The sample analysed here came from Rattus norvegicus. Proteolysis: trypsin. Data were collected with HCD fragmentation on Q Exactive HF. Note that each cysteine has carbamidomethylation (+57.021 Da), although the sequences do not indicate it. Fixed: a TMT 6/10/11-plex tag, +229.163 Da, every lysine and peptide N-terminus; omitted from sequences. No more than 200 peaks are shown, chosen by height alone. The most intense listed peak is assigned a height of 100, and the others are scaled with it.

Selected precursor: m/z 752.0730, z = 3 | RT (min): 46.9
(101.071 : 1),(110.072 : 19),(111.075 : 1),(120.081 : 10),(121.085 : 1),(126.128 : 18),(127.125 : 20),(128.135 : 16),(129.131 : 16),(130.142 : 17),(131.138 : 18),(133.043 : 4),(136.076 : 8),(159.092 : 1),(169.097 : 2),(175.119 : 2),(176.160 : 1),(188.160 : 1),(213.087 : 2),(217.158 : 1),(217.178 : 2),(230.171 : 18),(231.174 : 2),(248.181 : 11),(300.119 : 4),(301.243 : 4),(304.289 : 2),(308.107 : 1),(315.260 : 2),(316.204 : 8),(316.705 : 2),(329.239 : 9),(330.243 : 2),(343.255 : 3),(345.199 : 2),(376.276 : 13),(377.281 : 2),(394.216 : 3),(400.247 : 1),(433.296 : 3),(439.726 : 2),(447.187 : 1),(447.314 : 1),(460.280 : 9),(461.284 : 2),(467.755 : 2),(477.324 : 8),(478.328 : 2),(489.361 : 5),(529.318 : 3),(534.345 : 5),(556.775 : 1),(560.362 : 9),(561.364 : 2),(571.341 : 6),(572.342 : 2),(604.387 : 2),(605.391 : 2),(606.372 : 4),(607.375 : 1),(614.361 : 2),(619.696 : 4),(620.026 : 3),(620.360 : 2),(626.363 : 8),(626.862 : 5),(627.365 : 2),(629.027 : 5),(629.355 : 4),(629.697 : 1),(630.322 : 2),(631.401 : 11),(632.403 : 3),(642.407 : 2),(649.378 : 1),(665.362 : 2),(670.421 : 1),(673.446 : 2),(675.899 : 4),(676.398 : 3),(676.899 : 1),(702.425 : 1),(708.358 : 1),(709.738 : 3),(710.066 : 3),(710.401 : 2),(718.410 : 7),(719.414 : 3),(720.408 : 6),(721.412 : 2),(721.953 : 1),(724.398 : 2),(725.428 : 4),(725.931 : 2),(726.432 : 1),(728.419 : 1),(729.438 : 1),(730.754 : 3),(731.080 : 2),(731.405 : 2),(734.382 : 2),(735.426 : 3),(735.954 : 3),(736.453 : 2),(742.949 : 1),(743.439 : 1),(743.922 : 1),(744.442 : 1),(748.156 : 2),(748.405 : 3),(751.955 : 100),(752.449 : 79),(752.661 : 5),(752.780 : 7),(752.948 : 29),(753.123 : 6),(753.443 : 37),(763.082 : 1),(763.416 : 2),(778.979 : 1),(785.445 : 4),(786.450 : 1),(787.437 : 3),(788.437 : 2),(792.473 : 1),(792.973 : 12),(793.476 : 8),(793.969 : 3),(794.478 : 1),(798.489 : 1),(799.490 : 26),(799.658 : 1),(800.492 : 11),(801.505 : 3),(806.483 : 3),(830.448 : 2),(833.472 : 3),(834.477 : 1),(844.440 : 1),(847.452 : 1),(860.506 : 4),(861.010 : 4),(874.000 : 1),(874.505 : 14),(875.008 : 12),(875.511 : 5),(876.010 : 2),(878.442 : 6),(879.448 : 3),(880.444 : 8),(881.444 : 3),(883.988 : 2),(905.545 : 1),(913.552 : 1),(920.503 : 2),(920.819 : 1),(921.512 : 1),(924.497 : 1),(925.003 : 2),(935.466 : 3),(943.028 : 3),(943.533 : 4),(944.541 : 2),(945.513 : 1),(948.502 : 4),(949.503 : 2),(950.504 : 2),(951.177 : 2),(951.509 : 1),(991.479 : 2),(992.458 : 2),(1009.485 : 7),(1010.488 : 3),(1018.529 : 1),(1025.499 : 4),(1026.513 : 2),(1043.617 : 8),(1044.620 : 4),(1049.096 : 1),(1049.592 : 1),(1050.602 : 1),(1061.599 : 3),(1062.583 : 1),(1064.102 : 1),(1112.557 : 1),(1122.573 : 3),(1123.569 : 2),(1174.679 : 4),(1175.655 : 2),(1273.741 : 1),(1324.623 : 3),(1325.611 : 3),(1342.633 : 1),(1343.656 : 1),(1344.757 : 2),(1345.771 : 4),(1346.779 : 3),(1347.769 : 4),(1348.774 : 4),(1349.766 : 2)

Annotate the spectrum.
Q immonium: 101.071
F immonium: 120.081
F immonium 13C: 121.085
tag reporter: 126.128
tag reporter: 127.125
tag reporter: 128.135
tag reporter: 129.131
tag reporter: 130.142
tag reporter: 131.138
C(cam) immonium: 133.043
intact tag: 230.171
intact tag 13C: 231.174
y4++: 316.204
y4++ 13C: 316.705
y1+: 376.276
y1+ 13C: 377.281
y6++: 400.247
y2+: 433.296
y3+: 534.345
b4+: 571.341
b4+ 13C: 572.342
y4+: 631.401
y4+ 13C: 632.403
y5+: 702.425
b5+: 718.410
b5+ 13C: 719.414
y6+: 799.490
y6+ 13C: 800.492
b6+: 878.442
b6+ 13C: 879.448
b7+: 1025.499
b8+: 1112.557
b10-H2O+: 1324.623
b10+: 1342.633

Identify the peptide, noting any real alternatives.
AQAAFCFSETIPAPTGK 99%

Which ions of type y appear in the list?
y1, y2, y3, y4, y5 and y6.

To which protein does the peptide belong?
Somatotropin (Gh1, P01244), residues 73 to 89.